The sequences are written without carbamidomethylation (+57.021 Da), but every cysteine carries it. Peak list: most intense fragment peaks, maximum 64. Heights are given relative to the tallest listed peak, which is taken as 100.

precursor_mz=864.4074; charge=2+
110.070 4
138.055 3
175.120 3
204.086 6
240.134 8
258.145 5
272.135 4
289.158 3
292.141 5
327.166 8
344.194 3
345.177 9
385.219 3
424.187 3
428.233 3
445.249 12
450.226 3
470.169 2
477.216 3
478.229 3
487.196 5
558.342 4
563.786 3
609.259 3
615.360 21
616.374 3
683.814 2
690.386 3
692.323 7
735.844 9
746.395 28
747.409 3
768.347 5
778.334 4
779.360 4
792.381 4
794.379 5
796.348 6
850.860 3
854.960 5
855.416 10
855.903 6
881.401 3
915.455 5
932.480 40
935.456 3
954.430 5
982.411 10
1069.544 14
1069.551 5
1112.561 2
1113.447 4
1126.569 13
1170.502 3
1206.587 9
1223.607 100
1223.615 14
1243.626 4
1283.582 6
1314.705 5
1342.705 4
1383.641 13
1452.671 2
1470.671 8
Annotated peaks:
175.120 → y1
289.158 → y2
445.249 → y4
558.342 → y5
615.360 → y6
746.395 → y7
932.480 → y8
1069.544 → y9
1126.569 → y10
563.786 → y10^2
1223.607 → y11
1383.641 → y12
692.323 → y12^2
1470.671 → y13
735.844 → y13^2
792.381 → y14^2
258.145 → b3
345.177 → b4
796.348 → b8
982.411 → b9
1113.447 → b10
1170.502 → b11
1283.582 → b12
272.135 → y2-NH3
428.233 → y4-NH3
915.455 → y8-NH3
1206.587 → y11-NH3
683.814 → y12-NH3^2
1452.671 → y13-H2O
240.134 → b3-H2O
327.166 → b4-H2O
487.196 → b5-H2O
778.334 → b8-H2O
768.347 → b15-H2O^2
954.430 → a9
855.416 → precursor-H2O^2
855.903 → precursor-NH3^2
292.141 → internal PGH
609.259 → internal PGHWM
110.070 → immonium H
Best match: GSLSCPGHWMGLGVNR
Probability: 99%
Mods: only the fixed ones | Molecular formula: C73H114N24O21S2 | Calculated monoisotopic mass: 1726.8032 Da | Error: -1.7 ppm | Cleavages seen: 13 of 15 | Neutral mass: 1726.800 Da | Residues the ladder does not order: G1-S2, G13-V14

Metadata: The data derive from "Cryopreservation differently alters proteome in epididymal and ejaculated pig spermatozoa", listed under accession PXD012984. In terms of species, the sample is from Sus scrofa domesticus. Proteins were proteolysed with trypsin. Instrument: TripleTOF 5600.